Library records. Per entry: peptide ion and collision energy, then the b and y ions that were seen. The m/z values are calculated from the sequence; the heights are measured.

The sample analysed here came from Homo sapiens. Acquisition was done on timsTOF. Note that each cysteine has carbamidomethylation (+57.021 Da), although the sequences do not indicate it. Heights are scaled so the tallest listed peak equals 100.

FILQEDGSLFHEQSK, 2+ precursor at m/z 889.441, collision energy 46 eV
• 261.160 : 100 = b2+
• 362.203 : 70 = y3+
• 374.244 : 71 = b3+
• 491.246 : 18 = y4+
• 628.305 : 54 = y5+
• 631.345 : 11 = b5+
• 775.373 : 12 = y6+
• 888.457 : 17 = y7+
• 890.425 : 52 = b8+
• 975.489 : 19 = y8+
• 1032.511 : 91 = y9+
• 1147.538 : 48 = y10+
• 1276.580 : 50 = y11+
• 1287.637 : 29 = b11+
• 1404.639 : 51 = y12+

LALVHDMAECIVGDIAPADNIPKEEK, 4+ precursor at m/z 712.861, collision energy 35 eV
• 397.281 : 44 = b4+
• 534.340 : 100 = b5+
• 570.762 : 59 = b10++
• 570.798 : 65 = y10++
• 606.317 : 60 = y11++
• 630.346 : 15 = y5+
• 676.839 : 44 = b12++
• 748.883 : 40 = y14++
• 780.407 : 18 = b7+
• 851.444 : 41 = b8+
• 854.959 : 61 = y16++
• 980.487 : 37 = b9+
• 1043.537 : 32 = y9+
• 1053.503 : 32 = b20++
• 1140.518 : 60 = b10+
• 1140.589 : 26 = y10+

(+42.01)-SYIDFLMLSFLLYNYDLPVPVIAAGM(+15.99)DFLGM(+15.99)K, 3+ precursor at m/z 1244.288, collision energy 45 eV
• 873.384 : 47 = y7+
• 930.406 : 77 = y8+
• 1001.443 : 100 = y9+
• 1123.547 : 83 = y20++
• 1236.631 : 77 = y22++
• 1259.602 : 85 = b10+
• 1381.685 : 62 = y13+

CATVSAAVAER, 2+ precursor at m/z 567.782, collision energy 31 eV
• 304.162 : 13 = y2+
• 333.123 : 46 = b3+
• 375.199 : 100 = y3+
• 474.267 : 78 = y4+
• 545.304 : 38 = y5+
• 590.260 : 50 = b6+
• 616.341 : 65 = y6+
• 703.373 : 25 = y7+
• 802.442 : 58 = y8+
• 903.489 : 6 = y9+
• 974.527 : 31 = y10+

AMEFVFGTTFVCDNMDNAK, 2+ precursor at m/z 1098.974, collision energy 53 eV
• 332.127 : 56 = b3+
• 447.220 : 81 = y4+
• 479.196 : 100 = b4+
• 578.260 : 59 = y5+
• 578.264 : 64 = b5+
• 692.303 : 18 = y6+
• 725.333 : 83 = b6+
• 782.354 : 8 = b7+
• 807.330 : 52 = y7+
• 883.402 : 32 = b8+
• 967.361 : 48 = y8+
• 1066.429 : 36 = y9+
• 1131.518 : 55 = b10+
• 1213.498 : 45 = y10+
• 1314.545 : 34 = y11+
• 1415.593 : 41 = y12+
• 1472.615 : 8 = y13+
• 1619.687 : 37 = y14+

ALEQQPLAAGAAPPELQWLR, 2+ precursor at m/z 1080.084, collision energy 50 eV
• 570.288 : 100 = b5+
• 851.462 : 66 = b8+
• 922.499 : 64 = b9+
• 979.521 : 51 = b10+
• 1038.573 : 21 = y8+
• 1109.610 : 42 = y9+

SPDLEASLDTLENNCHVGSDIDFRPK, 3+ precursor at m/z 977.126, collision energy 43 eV
• 300.119 : 63 = b3+
• 400.267 : 52 = y3+
• 413.203 : 84 = b4+
• 542.246 : 69 = b5+
• 547.335 : 82 = y4+
• 613.283 : 65 = b6+
• 635.831 : 96 = y11++
• 700.315 : 57 = b7+
• 775.446 : 51 = y6+
• 813.399 : 55 = b8+
• 829.889 : 56 = y14++
• 898.891 : 70 = b16++
• 928.426 : 57 = b9+
• 977.505 : 75 = y8+
• 1001.476 : 77 = y17++
• 1034.526 : 11 = y9+
• 1058.990 : 100 = y18++
• 1115.531 : 87 = y19++
• 1159.047 : 66 = y20++
• 1192.021 : 58 = b22++
• 1194.566 : 29 = y21++
• 1259.087 : 61 = y22++
• 1315.629 : 50 = y23++
• 1373.143 : 82 = y24++

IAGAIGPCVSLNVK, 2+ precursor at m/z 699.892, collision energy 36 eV
• 242.150 : 67 = b3+
• 313.187 : 84 = b4+
• 360.224 : 78 = y3+
• 426.271 : 11 = b5+
• 473.308 : 54 = y4+
• 483.293 : 51 = b6+
• 560.340 : 79 = y5+
• 580.345 : 66 = b7+
• 659.409 : 67 = y6+
• 819.439 : 71 = y7+
• 916.492 : 44 = y8+
• 973.514 : 100 = y9+
• 1086.598 : 52 = y10+
• 1214.656 : 25 = y12+

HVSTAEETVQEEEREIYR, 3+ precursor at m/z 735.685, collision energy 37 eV
• 237.135 : 100 = b2+
• 425.214 : 56 = b4+
• 496.251 : 45 = b5+
• 580.309 : 47 = y4+
• 626.302 : 30 = y9++
• 726.360 : 78 = y11++
• 735.323 : 44 = b13++
• 754.337 : 32 = b7+
• 855.402 : 60 = y13++
• 984.961 : 88 = y16++
• 1015.969 : 25 = b17++
• 1034.495 : 85 = y17++

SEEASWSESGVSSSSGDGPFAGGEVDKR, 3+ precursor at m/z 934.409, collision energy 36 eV
• 346.124 : 100 = b3+
• 504.194 : 77 = b5+
• 566.791 : 90 = y11++
• 690.273 : 58 = b6+
• 760.395 : 11 = y7+
• 826.879 : 76 = y17++
• 876.413 : 71 = y18++
• 948.440 : 96 = y20++
• 1012.961 : 59 = y21++
• 1056.477 : 90 = y22++
• 1149.517 : 82 = y23++
• 1193.033 : 71 = y24++
• 1228.552 : 70 = y25++